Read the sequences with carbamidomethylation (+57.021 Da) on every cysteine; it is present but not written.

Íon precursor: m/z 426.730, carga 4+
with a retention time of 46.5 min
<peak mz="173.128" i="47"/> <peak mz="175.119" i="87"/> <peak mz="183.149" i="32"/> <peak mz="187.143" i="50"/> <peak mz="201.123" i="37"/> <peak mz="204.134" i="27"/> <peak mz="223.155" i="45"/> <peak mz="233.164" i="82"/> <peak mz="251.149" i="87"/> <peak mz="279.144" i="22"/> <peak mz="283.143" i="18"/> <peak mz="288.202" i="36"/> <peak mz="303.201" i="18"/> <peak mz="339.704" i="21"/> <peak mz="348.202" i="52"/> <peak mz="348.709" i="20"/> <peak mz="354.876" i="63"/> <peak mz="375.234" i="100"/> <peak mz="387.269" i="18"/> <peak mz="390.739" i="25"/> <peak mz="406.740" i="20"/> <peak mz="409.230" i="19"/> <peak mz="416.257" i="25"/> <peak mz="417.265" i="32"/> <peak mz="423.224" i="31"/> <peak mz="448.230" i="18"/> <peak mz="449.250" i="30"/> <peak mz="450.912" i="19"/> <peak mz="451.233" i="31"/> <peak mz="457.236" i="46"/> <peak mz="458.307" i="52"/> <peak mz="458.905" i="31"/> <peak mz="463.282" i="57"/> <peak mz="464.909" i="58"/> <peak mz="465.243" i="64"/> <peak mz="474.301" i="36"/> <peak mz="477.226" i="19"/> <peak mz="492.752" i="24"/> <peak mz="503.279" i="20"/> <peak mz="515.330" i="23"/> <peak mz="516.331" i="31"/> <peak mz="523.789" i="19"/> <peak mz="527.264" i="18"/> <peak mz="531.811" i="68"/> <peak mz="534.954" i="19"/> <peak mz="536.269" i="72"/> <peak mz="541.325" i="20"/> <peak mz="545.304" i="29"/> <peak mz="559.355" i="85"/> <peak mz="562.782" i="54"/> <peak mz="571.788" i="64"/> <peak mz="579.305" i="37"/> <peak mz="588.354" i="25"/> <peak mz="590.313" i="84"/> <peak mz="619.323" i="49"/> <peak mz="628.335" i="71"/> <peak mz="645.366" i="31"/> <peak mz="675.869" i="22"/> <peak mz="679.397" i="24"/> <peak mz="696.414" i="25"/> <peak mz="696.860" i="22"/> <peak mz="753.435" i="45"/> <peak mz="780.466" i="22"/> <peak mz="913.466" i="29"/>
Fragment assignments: y(1) +R at 175.119, y(2) +L at 288.202, y(3) +V at 387.269, y(4) +A at 458.307, y(5) +T at 559.355, y(6) +H at 696.414, y(6)^2 at 348.709, y(7) +G at 753.435, y(8) +C at 913.466, y(8)^2 at 457.236, y(9)^2 +A at 492.752, y(10)^2 +S at 536.269, y(11)^2 +A at 571.788, y(12)^2 +L at 628.335, y(13)^2 +H at 696.860, y(13)^3 at 464.909, y(15)^3 +PI at 534.954, b(4) at 449.250, y(6)-18^2 at 339.704, y(8)-18^2 at 448.230, y(10)-18^2 at 527.264, y(11)-18^2 at 562.782, y(12)-18^2 at 619.323, internal PIH at 348.202, y(13)^3 13C at 465.243
Top hit: TPIHLASACGHTAVLR, very high
Molecular formula: C73H122N24O21S | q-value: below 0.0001 | Source protein: Serine/threonine-protein phosphatase 6 regulatory ankyrin repeat subunit C (ANKRD52, Q8NB46) | Protein positions: 756-771 | Organism: Homo sapiens | Precursor neutral mass: 1702.891 Da | Stretches of unproven order: P2-I3

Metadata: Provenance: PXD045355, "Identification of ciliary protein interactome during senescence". Source species: Homo sapiens. Recorded for this sample: strain: RPTEC/TERT1; material: renal proximal tubular epithelial cells; genotype: APEX2 only; extract: streptavidin enrichment of biotinylated proteins. Enzymatic digestion was performed using trypsin. The spectra were recorded on Q Exactive.